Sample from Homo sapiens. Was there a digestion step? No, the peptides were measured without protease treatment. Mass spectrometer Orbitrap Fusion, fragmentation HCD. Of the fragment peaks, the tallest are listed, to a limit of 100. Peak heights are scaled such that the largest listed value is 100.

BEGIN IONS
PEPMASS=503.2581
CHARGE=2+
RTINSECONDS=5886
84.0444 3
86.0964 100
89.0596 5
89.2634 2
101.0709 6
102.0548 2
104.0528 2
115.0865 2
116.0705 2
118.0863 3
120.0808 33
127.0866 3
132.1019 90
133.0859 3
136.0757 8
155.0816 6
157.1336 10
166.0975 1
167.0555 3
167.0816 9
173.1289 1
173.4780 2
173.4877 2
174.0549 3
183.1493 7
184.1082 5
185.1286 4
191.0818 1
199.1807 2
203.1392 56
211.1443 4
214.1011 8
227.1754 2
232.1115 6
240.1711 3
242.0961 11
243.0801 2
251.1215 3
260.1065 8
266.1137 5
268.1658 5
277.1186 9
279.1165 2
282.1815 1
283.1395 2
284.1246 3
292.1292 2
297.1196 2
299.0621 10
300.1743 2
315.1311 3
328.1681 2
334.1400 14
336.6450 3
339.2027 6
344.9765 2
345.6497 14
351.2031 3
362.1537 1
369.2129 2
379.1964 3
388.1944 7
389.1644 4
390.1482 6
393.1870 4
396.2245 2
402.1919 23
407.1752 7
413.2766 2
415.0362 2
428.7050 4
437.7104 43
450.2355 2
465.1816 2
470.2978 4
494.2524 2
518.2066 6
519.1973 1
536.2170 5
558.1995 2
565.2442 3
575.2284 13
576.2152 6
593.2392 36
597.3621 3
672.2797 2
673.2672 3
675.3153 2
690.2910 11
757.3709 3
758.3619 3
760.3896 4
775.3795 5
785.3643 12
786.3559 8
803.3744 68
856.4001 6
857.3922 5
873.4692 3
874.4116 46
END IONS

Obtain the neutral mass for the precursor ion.
The value is 1004.502 Da, the product of (m/z − 1.00728) and 2.

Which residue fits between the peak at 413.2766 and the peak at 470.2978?
The peaks are 57.0212 apart, matching glycine (G) with residue mass 57.0215.

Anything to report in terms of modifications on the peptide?
None.

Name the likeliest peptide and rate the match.
QMFEGPLAL
Chance of being right: 99%

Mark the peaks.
{"86.0964": "imm. L/I", "132.1019": "y1", "803.3744": "b7", "203.1392": "y2", "874.4116": "b8", "593.2392": "b5", "120.0808": "imm. F", "334.1400": "internal FEG", "575.2284": "b5-18", "785.3643": "b7-18", "690.2910": "b6", "242.0961": "b2-18", "277.1186": "internal FE", "786.3559": "b7-17", "260.1065": "b2", "183.1493": "internal PL-28", "407.1752": "b3", "155.0816": "internal GP", "856.4001": "b8-18", "518.2066": "b4-18", "390.1482": "b3-17", "576.2152": "b5-17", "232.1115": "a2", "101.0709": "a1", "339.2027": "internal GPLA", "857.3922": "b8-17", "268.1658": "internal GPL", "536.2170": "b4", "775.3795": "a7", "266.1137": "internal EGP-18", "470.2978": "y5", "389.1644": "b3-18", "211.1443": "internal PL", "185.1286": "y2-18", "84.0444": "imm. E-18", "251.1215": "internal MF-28", "127.0866": "internal GP-28", "284.1246": "internal EGP", "565.2442": "a5", "673.2672": "b6-17", "104.0528": "imm. M", "243.0801": "b2-17", "413.2766": "y4", "279.1165": "internal MF", "102.0548": "imm. E", "494.2524": "parent-18^2", "672.2797": "b6-18", "465.1816": "internal MFEG", "282.1815": "internal PLA"}

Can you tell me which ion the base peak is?
m/z: 86.0964 | Ion: imm. L/I | Description: the immonium ion of leucine or isoleucine

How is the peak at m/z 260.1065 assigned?
Peak m/z 260.1065 -> b2: the first 2 residues (QM), charge 1+.

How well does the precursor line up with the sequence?
The deviation from the calculated m/z of 503.2573 is +1.5 ppm.